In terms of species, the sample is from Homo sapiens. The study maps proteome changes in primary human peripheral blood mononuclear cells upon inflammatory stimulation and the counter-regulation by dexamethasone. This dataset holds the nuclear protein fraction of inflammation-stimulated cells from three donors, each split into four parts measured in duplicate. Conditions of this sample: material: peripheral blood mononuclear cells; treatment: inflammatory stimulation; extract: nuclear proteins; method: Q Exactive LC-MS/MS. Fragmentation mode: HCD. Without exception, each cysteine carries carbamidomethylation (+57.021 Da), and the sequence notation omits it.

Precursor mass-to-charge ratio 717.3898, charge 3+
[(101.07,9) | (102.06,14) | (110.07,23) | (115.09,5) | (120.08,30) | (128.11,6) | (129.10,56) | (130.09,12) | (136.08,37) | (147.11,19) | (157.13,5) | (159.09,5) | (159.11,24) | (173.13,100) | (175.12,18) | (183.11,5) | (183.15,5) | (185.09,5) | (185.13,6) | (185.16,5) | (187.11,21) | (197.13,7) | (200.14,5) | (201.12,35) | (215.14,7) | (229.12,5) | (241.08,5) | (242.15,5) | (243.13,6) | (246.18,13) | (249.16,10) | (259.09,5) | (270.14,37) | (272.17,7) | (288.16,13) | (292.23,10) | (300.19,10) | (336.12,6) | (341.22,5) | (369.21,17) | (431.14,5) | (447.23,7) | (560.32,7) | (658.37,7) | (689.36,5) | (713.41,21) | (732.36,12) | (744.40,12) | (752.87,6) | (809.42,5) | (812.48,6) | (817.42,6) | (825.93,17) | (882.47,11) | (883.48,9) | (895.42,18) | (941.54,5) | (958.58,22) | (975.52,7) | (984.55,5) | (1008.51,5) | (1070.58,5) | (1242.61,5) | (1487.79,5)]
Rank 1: SISVLYGDEEVPRSPFKVK - 99%
Formula: C98H156N24O30
Calculated mass: 2149.1419 Da
Explained intensity: 71%
Protein match: Filamin-A (FLNA, P21333)
Peak identities:
  102.06 imm(E)
  120.08 imm(F)
  129.10 y1-H2O
  130.09 y1-NH3
  136.08 imm(Y)
  147.11 y1
  159.11 internal-SV-CO
  173.13 a2
  183.11 b2-H2O
  185.09 internal-SP
  187.11 internal-SV
  197.13 internal-VP
  201.12 b2
  229.12 internal-EV
  241.08 internal-EE-H2O
  246.18 y2
  259.09 internal-EE
  270.14 b3-H2O
  288.16 b3
  300.19 internal-ISV
  336.12 internal-YGD
  369.21 b4-H2O
  431.14 internal-GDEE
  658.37 y11²⁺
  713.41 internal-PRSPFK
  744.40 y13²⁺
  817.42 b8-H2O
  825.93 y14²⁺
  882.47 y15²⁺
  958.58 y8
  975.52 y17²⁺
  1487.79 y13